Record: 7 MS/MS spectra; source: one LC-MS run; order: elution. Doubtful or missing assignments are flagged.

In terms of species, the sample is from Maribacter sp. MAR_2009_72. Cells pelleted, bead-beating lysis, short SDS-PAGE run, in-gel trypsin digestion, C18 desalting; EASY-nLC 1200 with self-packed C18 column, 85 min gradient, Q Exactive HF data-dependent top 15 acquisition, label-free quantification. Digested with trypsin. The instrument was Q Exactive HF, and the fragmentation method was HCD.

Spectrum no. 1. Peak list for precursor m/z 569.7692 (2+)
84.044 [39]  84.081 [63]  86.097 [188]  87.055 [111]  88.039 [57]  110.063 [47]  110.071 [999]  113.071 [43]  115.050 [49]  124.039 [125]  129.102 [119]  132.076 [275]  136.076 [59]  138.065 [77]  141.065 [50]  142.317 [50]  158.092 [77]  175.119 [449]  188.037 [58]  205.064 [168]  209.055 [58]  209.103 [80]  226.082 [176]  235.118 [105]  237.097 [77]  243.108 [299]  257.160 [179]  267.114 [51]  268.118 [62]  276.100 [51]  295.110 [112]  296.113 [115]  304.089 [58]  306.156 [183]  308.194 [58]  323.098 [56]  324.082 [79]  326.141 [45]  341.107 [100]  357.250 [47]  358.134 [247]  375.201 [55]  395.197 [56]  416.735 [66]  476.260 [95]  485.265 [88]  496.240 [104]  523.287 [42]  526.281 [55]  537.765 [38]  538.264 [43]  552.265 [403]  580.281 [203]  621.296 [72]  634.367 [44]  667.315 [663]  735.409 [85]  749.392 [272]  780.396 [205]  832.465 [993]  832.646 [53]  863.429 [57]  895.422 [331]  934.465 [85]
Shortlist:
1. NQDISGGAGYR selected as M+1 - confident, 99%
Fragment assignments:
84.044 [39](immonium Q-NH3)  84.081 [63](none)  86.097 [188](immonium L/I)  87.055 [111](a1)  88.039 [57](immonium D)  110.063 [47](none)  110.071 [999](none)  113.071 [43](none)  115.050 [49](none)  124.039 [125](none)  129.102 [119](none)  132.076 [275](none)  136.076 [59](immonium Y)  138.065 [77](none)  141.065 [50](none)  142.317 [50](none)  158.092 [77](y1-NH3)  175.119 [449](y1)  188.037 [58](none)  205.064 [168](none)  209.055 [58](none)  209.103 [80](none)  226.082 [176](b2-NH3)  235.118 [105](none)  237.097 [77](none)  243.108 [299](b2)  257.160 [179](none)  267.114 [51](none)  268.118 [62](none)  276.100 [51](none)  295.110 [112](none)  296.113 [115](none)  304.089 [58](none)  306.156 [183](none)  308.194 [58](none)  323.098 [56](none)  324.082 [79](none)  326.141 [45](none)  341.107 [100](b3-NH3)  357.250 [47](none)  358.134 [247](b3)  375.201 [55](none)  395.197 [56](none)  416.735 [66](none)  476.260 [95](none)  485.265 [88](none)  496.240 [104](none)  523.287 [42](none)  526.281 [55](none)  537.765 [38](none)  538.264 [43](none)  552.265 [403](none)  580.281 [203](y6)  621.296 [72](none)  634.367 [44](none)  667.315 [663](y7)  735.409 [85](none)  749.392 [272](none)  780.396 [205](y8)  832.465 [993](none)  832.646 [53](none)  863.429 [57](none)  895.422 [331](y9)  934.465 [85](none)

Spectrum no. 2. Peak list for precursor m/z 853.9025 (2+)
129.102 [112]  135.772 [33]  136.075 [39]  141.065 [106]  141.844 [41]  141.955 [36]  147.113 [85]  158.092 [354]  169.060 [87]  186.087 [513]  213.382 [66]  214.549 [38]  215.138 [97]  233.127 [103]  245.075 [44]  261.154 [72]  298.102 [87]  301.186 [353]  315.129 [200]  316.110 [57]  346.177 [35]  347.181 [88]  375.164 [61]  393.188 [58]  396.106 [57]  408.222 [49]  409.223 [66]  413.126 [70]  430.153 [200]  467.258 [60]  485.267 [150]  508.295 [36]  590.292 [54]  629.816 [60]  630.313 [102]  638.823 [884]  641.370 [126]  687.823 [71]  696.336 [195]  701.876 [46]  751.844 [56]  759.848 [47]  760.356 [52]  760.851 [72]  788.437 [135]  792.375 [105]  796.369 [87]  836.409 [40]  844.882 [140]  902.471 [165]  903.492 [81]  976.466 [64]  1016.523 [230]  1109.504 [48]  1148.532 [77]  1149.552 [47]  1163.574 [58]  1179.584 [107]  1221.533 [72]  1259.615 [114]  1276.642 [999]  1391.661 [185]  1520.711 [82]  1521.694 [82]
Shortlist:
1. NAEDPVVYQTEEPSK selected as M+1 - probable, 85%
Fragment assignments:
129.102 [112](y1-H2O)  135.772 [33](none)  136.075 [39](immonium Y)  141.065 [106](none)  141.844 [41](none)  141.955 [36](none)  147.113 [85](y1)  158.092 [354](a2)  169.060 [87](b2-NH3)  186.087 [513](b2)  213.382 [66](none)  214.549 [38](none)  215.138 [97](none)  233.127 [103](none)  245.075 [44](int ED)  261.154 [72](none)  298.102 [87](b3-NH3)  301.186 [353](none)  315.129 [200](b3)  316.110 [57](int AED)  346.177 [35](none)  347.181 [88](none)  375.164 [61](none)  393.188 [58](none)  396.106 [57](none)  408.222 [49](none)  409.223 [66](none)  413.126 [70](b4-NH3)  430.153 [200](b4)  467.258 [60](none)  485.267 [150](none)  508.295 [36](none)  590.292 [54](y10^2)  629.816 [60](y11-H2O^2)  630.313 [102](y11-NH3^2)  638.823 [884](y11^2)  641.370 [126](none)  687.823 [71](y12-NH3^2)  696.336 [195](y12^2)  701.876 [46](none)  751.844 [56](y13-H2O^2)  759.848 [47](none)  760.356 [52](none)  760.851 [72](y13^2)  788.437 [135](none)  792.375 [105](none)  796.369 [87](y14^2)  836.409 [40](none)  844.882 [140](parent-NH3^2)  902.471 [165](none)  903.492 [81](none)  976.466 [64](none)  1016.523 [230](none)  1109.504 [48](none)  1148.532 [77](none)  1149.552 [47](none)  1163.574 [58](none)  1179.584 [107](y10)  1221.533 [72](none)  1259.615 [114](y11-NH3)  1276.642 [999](y11)  1391.661 [185](y12)  1520.711 [82](y13)  1521.694 [82](none)

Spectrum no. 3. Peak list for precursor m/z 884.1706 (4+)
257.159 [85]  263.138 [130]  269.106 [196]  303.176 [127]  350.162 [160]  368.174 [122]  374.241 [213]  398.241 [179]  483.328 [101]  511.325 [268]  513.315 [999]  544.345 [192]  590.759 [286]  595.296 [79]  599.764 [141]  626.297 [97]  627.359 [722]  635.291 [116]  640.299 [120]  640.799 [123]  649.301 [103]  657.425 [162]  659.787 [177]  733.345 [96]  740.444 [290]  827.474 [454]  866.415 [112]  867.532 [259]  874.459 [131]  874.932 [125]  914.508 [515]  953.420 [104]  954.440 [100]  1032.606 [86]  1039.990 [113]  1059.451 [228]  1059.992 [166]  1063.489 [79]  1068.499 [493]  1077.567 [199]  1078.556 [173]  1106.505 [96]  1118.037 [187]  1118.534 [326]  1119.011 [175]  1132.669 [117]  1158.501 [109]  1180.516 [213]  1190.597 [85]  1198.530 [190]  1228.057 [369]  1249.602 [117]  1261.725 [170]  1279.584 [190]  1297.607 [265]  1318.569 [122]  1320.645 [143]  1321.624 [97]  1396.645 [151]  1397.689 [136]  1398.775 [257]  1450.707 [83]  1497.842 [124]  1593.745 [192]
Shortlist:
1. FEGPNHWATGSVVGGEANKGTDAGDYSSLNPIQR selected as M+2 - probable, 90%
Fragment assignments:
257.159 [85](y4^2)  263.138 [130](none)  269.106 [196](none)  303.176 [127](y2)  350.162 [160](none)  368.174 [122](none)  374.241 [213](none)  398.241 [179](none)  483.328 [101](none)  511.325 [268](none)  513.315 [999](y4)  544.345 [192](none)  590.759 [286](none)  595.296 [79](none)  599.764 [141](none)  626.297 [97](none)  627.359 [722](y5)  635.291 [116](none)  640.299 [120](none)  640.799 [123](none)  649.301 [103](none)  657.425 [162](none)  659.787 [177](none)  733.345 [96](none)  740.444 [290](y6)  827.474 [454](y7)  866.415 [112](none)  867.532 [259](none)  874.459 [131](none)  874.932 [125](none)  914.508 [515](y8)  953.420 [104](none)  954.440 [100](none)  1032.606 [86](none)  1039.990 [113](b21-H2O^2)  1059.451 [228](none)  1059.992 [166](none)  1063.489 [79](none)  1068.499 [493](none)  1077.567 [199](y9)  1078.556 [173](none)  1106.505 [96](b22^2)  1118.037 [187](none)  1118.534 [326](none)  1119.011 [175](none)  1132.669 [117](none)  1158.501 [109](none)  1180.516 [213](none)  1190.597 [85](none)  1198.530 [190](none)  1228.057 [369](b25^2)  1249.602 [117](y11)  1261.725 [170](none)  1279.584 [190](none)  1297.607 [265](none)  1318.569 [122](none)  1320.645 [143](y12)  1321.624 [97](none)  1396.645 [151](none)  1397.689 [136](none)  1398.775 [257](none)  1450.707 [83](none)  1497.842 [124](none)  1593.745 [192](y15)

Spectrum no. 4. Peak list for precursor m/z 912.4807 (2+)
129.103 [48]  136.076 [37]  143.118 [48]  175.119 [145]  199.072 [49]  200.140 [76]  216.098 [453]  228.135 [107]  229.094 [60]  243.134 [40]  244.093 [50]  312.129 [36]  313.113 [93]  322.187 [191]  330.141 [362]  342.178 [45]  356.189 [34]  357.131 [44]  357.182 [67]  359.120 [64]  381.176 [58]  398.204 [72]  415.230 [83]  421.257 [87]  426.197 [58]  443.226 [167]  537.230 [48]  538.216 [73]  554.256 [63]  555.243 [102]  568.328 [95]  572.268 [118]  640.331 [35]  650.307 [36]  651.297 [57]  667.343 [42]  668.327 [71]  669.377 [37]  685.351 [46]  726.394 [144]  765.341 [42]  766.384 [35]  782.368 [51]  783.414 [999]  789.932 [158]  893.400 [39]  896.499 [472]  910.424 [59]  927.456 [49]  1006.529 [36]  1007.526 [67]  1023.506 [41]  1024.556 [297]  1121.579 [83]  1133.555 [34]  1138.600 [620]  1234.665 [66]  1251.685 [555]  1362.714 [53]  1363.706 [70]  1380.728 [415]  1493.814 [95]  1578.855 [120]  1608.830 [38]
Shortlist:
1. TNNLELNQIGGTFVFR selected as M+1 - confident, 99%
Fragment assignments:
129.103 [48](none)  136.076 [37](none)  143.118 [48](none)  175.119 [145](y1)  199.072 [49](b2-NH3)  200.140 [76](int NL-CO)  216.098 [453](b2)  228.135 [107](int NL)  229.094 [60](int NN)  243.134 [40](int LE)  244.093 [50](none)  312.129 [36](b3-H2O)  313.113 [93](b3-NH3)  322.187 [191](y2)  330.141 [362](b3)  342.178 [45](int NNL)  356.189 [34](none)  357.131 [44](none)  357.182 [67](none)  359.120 [64](none)  381.176 [58](none)  398.204 [72](none)  415.230 [83](a4)  421.257 [87](y3)  426.197 [58](b4-NH3)  443.226 [167](b4)  537.230 [48](none)  538.216 [73](none)  554.256 [63](b5-H2O)  555.243 [102](b5-NH3)  568.328 [95](y4)  572.268 [118](b5)  640.331 [35](none)  650.307 [36](none)  651.297 [57](none)  667.343 [42](b6-H2O)  668.327 [71](b6-NH3)  669.377 [37](y5)  685.351 [46](b6)  726.394 [144](y6)  765.341 [42](none)  766.384 [35](y7-NH3)  782.368 [51](b7-NH3)  783.414 [999](y7)  789.932 [158](none)  893.400 [39](none)  896.499 [472](y8)  910.424 [59](b8-NH3)  927.456 [49](b8)  1006.529 [36](none)  1007.526 [67](y9-NH3)  1023.506 [41](b9-NH3)  1024.556 [297](y9)  1121.579 [83](y10-NH3)  1133.555 [34](none)  1138.600 [620](y10)  1234.665 [66](y11-NH3)  1251.685 [555](y11)  1362.714 [53](y12-H2O)  1363.706 [70](y12-NH3)  1380.728 [415](y12)  1493.814 [95](y13)  1578.855 [120](none)  1608.830 [38](none)

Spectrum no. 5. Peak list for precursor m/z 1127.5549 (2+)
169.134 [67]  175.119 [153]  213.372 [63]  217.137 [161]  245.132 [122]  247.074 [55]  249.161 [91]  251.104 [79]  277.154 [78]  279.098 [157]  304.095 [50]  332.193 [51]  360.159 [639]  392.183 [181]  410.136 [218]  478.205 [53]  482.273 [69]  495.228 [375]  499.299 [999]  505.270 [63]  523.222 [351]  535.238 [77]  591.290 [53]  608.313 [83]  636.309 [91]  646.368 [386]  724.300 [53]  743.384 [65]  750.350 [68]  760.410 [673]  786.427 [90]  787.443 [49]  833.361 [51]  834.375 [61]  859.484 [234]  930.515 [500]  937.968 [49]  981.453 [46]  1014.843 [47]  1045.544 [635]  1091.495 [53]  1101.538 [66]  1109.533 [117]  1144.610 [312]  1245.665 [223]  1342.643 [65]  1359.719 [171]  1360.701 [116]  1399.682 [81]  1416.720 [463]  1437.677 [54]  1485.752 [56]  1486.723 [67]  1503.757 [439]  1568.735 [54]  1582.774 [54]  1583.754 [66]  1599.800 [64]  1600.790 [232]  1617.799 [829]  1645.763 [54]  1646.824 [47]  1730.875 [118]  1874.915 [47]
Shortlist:
1. IMDYINSGNTVDAVNFPNIR selected as M+1 - confident, 99%
Fragment assignments:
169.134 [67](none)  175.119 [153](y1)  213.372 [63](none)  217.137 [161](a2)  245.132 [122](b2)  247.074 [55](int MD)  249.161 [91](int YI-CO)  251.104 [79](int DY-CO)  277.154 [78](int YI)  279.098 [157](int DY)  304.095 [50](none)  332.193 [51](none)  360.159 [639](b3)  392.183 [181](int DYI)  410.136 [218](int MDY)  478.205 [53](none)  482.273 [69](y4-NH3)  495.228 [375](a4)  499.299 [999](y4)  505.270 [63](none)  523.222 [351](b4)  535.238 [77](none)  591.290 [53](none)  608.313 [83](a5)  636.309 [91](b5)  646.368 [386](y5)  724.300 [53](none)  743.384 [65](y6-NH3)  750.350 [68](b6)  760.410 [673](y6)  786.427 [90](none)  787.443 [49](none)  833.361 [51](none)  834.375 [61](none)  859.484 [234](y7)  930.515 [500](y8)  937.968 [49](none)  981.453 [46](none)  1014.843 [47](none)  1045.544 [635](y9)  1091.495 [53](none)  1101.538 [66](none)  1109.533 [117](none)  1144.610 [312](y10)  1245.665 [223](y11)  1342.643 [65](none)  1359.719 [171](none)  1360.701 [116](none)  1399.682 [81](none)  1416.720 [463](y13)  1437.677 [54](none)  1485.752 [56](y14-H2O)  1486.723 [67](y14-NH3)  1503.757 [439](y14)  1568.735 [54](none)  1582.774 [54](none)  1583.754 [66](none)  1599.800 [64](y15-H2O)  1600.790 [232](y15-H2O M+1)  1617.799 [829](y15)  1645.763 [54](none)  1646.824 [47](none)  1730.875 [118](y16)  1874.915 [47](none)

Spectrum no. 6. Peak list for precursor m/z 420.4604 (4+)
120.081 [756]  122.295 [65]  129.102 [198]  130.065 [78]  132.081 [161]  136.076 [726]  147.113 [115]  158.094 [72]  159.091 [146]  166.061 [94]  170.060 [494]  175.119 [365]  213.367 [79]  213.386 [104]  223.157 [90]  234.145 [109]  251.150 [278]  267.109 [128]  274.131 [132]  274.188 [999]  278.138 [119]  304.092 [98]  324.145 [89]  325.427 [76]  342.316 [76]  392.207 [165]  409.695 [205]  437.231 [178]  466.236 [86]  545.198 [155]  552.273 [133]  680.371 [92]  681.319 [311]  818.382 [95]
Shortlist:
1. WHLYFLHEYDVR selected as M+1 - confident, 99%
Fragment assignments:
120.081 [756](immonium F)  122.295 [65](none)  129.102 [198](none)  130.065 [78](none)  132.081 [161](none)  136.076 [726](immonium Y)  147.113 [115](none)  158.094 [72](y1-NH3)  159.091 [146](immonium W)  166.061 [94](none)  170.060 [494](none)  175.119 [365](y1)  213.367 [79](none)  213.386 [104](none)  223.157 [90](int HL-CO)  234.145 [109](none)  251.150 [278](int HL)  267.109 [128](int HE)  274.131 [132](none)  274.188 [999](y2)  278.138 [119](none)  304.092 [98](none)  324.145 [89](b2)  325.427 [76](none)  342.316 [76](none)  392.207 [165](none)  409.695 [205](y6^2)  437.231 [178](b3)  466.236 [86](y7^2)  545.198 [155](int HEYD)  552.273 [133](y4)  680.371 [92](none)  681.319 [311](y5)  818.382 [95](y6)

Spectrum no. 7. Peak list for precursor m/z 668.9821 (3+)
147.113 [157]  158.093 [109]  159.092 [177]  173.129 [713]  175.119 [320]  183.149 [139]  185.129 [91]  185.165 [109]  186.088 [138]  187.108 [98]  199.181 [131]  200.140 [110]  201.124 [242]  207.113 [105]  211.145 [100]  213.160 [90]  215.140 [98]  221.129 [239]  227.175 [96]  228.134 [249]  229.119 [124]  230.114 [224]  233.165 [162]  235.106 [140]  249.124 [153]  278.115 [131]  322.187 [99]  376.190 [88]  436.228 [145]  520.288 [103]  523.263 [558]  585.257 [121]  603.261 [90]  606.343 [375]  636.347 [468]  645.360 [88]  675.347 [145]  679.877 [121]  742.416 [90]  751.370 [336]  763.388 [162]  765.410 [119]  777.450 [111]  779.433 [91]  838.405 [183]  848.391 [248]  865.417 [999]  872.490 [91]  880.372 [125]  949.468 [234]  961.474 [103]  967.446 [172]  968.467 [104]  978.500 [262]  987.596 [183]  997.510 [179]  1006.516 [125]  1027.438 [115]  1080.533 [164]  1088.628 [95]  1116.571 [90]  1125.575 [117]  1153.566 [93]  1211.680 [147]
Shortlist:
1. TQEE(+14.02)TYNFLNDLSNFR - possible, 45%
2. TQE(+14.02)ETYNFLNDLSNFR - possible, 45%
Positional isomers that this scan does not fully resolve.
Fragment assignments for the leading candidate:
147.113 [157](none)  158.093 [109](y1-NH3)  159.092 [177](none)  173.129 [713](none)  175.119 [320](y1)  183.149 [139](none)  185.129 [91](none)  185.165 [109](none)  186.088 [138](none)  187.108 [98](none)  199.181 [131](none)  200.140 [110](none)  201.124 [242](none)  207.113 [105](none)  211.145 [100](none)  213.160 [90](none)  215.140 [98](none)  221.129 [239](none)  227.175 [96](none)  228.134 [249](none)  229.119 [124](none)  230.114 [224](b2)  233.165 [162](none)  235.106 [140](none)  249.124 [153](none)  278.115 [131](none)  322.187 [99](y2)  376.190 [88](y6^2)  436.228 [145](y3)  520.288 [103](none)  523.263 [558](y4)  585.257 [121](b5-H2O)  603.261 [90](b5)  606.343 [375](none)  636.347 [468](y5)  645.360 [88](none)  675.347 [145](none)  679.877 [121](none)  742.416 [90](none)  751.370 [336](y6)  763.388 [162](none)  765.410 [119](none)  777.450 [111](none)  779.433 [91](none)  838.405 [183](none)  848.391 [248](y7-NH3)  865.417 [999](y7)  872.490 [91](none)  880.372 [125](b7)  949.468 [234](none)  961.474 [103](y8-NH3)  967.446 [172](none)  968.467 [104](none)  978.500 [262](y8)  987.596 [183](none)  997.510 [179](none)  1006.516 [125](none)  1027.438 [115](b8)  1080.533 [164](none)  1088.628 [95](none)  1116.571 [90](none)  1125.575 [117](y9)  1153.566 [93](none)  1211.680 [147](none)